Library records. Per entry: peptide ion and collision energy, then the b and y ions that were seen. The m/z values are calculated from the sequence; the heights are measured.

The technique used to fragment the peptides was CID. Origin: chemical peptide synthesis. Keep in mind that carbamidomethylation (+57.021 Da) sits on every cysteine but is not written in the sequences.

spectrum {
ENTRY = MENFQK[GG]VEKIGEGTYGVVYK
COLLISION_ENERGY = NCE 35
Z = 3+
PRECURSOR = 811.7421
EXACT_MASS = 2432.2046
Product m/z,rel. int.,annotation
261.090,6.0,b2
310.176,9.0,y2
364.703,1.0,y6 2+
375.133,9.0,b3
409.245,9.0,y3
415.226,1.0,y7 2+
443.737,1.0,y8 2+
496.237,2.0,b7 2+
508.313,4.0,y4
522.202,9.0,b4
536.769,2.0,y10 2+
560.758,3.0,b8 2+
565.334,14.0,y5
593.311,3.0,y11 2+
624.806,17.0,b9 2+
650.260,12.0,b5
657.359,33.0,y12 2+
681.348,69.0,b10 2+
709.858,34.0,b11 2+
721.880,14.0,y13 2+
728.398,25.0,y6
771.414,27.0,y14 2+
774.380,55.0,b12 2+
802.891,34.0,b13 2+
829.445,14.0,y7
853.414,15.0,b14 2+
886.467,51.0,y8
892.398,35.0,b6
934.946,7.0,b15 2+
956.512,20.0,y16 2+
963.457,8.0,b16 2+
991.467,16.0,b7
1012.991,6.0,b17 2+
1015.509,27.0,y9
1030.047,22.0,y17 2+
1062.525,25.0,b18 2+
1072.531,100.0,y10
1087.068,31.0,y18 2+
1120.509,24.0,b8
1144.057,8.0,b19 2+
1151.589,15.0,y19 2+
1185.615,20.0,y11
1248.604,4.0,b9
1361.688,3.0,b10
}

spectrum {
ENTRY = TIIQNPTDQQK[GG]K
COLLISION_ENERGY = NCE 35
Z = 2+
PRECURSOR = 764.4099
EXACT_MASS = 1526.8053
Product m/z,rel. int.,annotation
328.223,6.0,b3
389.251,6.0,y2
456.282,8.0,b4
479.751,5.0,y7 2+
517.309,3.0,y3
536.773,5.0,y8 2+
570.325,22.0,b5
600.802,11.0,y9 2+
645.368,21.0,y4
657.344,81.0,y10 2+
667.377,2.0,b6
691.357,14.0,b11 2+
713.886,4.0,y11 2+
861.442,5.0,y6
883.452,14.0,b8
958.495,100.0,y7
1011.511,6.0,b9
1072.538,65.0,y8
1200.597,11.0,y9
1313.681,4.0,y10
1381.707,7.0,b11
}

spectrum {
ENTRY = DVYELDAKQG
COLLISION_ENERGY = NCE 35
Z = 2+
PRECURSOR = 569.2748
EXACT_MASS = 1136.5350
Product m/z,rel. int.,annotation
204.098,25.0,y2
215.103,15.0,b2
316.174,1.0,y6 2+
332.193,18.0,y3
378.166,11.0,b3
380.695,1.0,y7 2+
403.230,12.0,y4
462.227,47.0,y8 2+
467.729,17.0,b8 2+
507.209,22.0,b4
511.761,3.0,y9 2+
518.257,39.0,y5
531.759,100.0,b9 2+
620.293,23.0,b5
631.341,26.0,y6
735.320,14.0,b6
760.384,19.0,y7
806.357,53.0,b7
923.447,27.0,y8
934.452,69.0,b8
}

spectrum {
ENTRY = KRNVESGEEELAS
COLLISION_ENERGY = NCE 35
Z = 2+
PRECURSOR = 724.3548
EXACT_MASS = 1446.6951
Product m/z,rel. int.,annotation
450.730,2.0,b8 2+
498.315,4.0,b4
515.252,4.0,b9 2+
548.256,1.0,y5
579.773,23.0,b10 2+
627.357,29.0,b5
636.315,62.0,b11 2+
671.833,100.0,b12 2+
714.389,2.0,b6
771.411,2.0,b7
821.352,2.0,y8
900.453,8.0,b8
1029.496,6.0,b9
1158.539,6.0,b10
1271.623,2.0,b11
1319.607,2.0,y12
}

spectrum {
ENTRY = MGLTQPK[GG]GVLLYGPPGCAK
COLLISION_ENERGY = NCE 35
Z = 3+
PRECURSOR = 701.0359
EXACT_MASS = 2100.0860
Product m/z,rel. int.,annotation
302.153,4.0,b3
315.157,8.0,y6 2+
343.668,3.0,y7 2+
378.181,1.0,y3
403.201,8.0,b4
425.200,9.0,y8 2+
435.202,2.0,y4
464.239,2.0,b8 2+
481.742,8.0,y9 2+
513.774,16.0,b9 2+
531.260,56.0,b5
532.255,13.0,y5
538.284,5.0,y10 2+
570.316,21.0,b10 2+
587.818,9.0,y11 2+
616.329,8.0,y12 2+
626.858,21.0,b11 2+
628.312,9.0,b6
629.308,88.0,y6
686.329,100.0,y7
708.389,3.0,b12 2+
736.900,41.0,b13 2+
785.427,4.0,b14 2+
785.924,31.0,y14 2+
833.953,3.0,b15 2+
849.392,52.0,y8
849.953,21.0,y15 2+
862.464,5.0,b16 2+
870.450,5.0,b7
900.477,11.0,y16 2+
927.472,5.0,b8
942.479,40.0,b17 2+
957.019,3.0,y17 2+
962.476,11.0,y9
977.997,6.0,b18 2+
985.530,5.0,y18 2+
1026.540,5.0,b9
1075.560,3.0,y10
1139.624,6.0,b10
1174.629,1.0,y11
1252.708,4.0,b11
1472.793,2.0,b13
}

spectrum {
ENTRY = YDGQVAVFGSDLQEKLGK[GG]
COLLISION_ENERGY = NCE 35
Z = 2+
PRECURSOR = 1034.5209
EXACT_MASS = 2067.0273
Product m/z,rel. int.,annotation
318.177,9.0,y2
336.119,1.0,b3
431.261,8.0,y3
464.178,5.0,b4
559.356,16.0,y4
563.246,5.0,b5
634.283,9.0,b6
668.349,1.0,y11 2+
688.399,15.0,y5
717.883,5.0,y12 2+
733.352,13.0,b7
753.402,3.0,y13 2+
802.936,2.0,y14 2+
816.457,7.0,y6
880.420,10.0,b8
895.476,13.0,y16 2+
904.447,1.0,b17 2+
929.541,21.0,y7
937.441,3.0,b9
952.989,2.0,y17 2+
1044.568,6.0,y8
1131.600,15.0,y9
1139.500,5.0,b11
1188.622,71.0,y10
1252.584,4.0,b12
1335.690,100.0,y11
1380.643,5.0,b13
1434.759,30.0,y12
1505.796,33.0,y13
1509.686,5.0,b14
1604.864,7.0,y14
1637.781,4.0,b15
1732.923,4.0,y15
1750.865,16.0,b16
1807.886,7.0,b17
}